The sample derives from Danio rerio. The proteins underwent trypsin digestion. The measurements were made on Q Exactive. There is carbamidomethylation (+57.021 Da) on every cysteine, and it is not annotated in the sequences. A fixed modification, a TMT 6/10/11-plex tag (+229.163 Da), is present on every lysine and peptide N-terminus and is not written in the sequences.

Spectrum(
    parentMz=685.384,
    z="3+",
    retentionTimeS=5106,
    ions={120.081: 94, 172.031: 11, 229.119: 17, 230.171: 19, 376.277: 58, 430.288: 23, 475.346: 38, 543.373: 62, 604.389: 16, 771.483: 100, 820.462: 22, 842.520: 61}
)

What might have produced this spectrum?
TVILDAFSSASEEVK (secure, 99%)

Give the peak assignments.
771.483  b5
120.081  F immonium
543.373  b3
842.520  b6
376.277  y1
475.346  y2
430.288  b2
820.462  y5
230.171  tag ion
229.119  LD internal
604.389  y3

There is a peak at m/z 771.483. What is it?
m/z 771.483 represents b5, namely the first 5 residues (TVILD), charge 1+.

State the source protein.
Cullin-associated NEDD8-dissociated protein 1 (cand1, Q802V5), residues 859 to 873.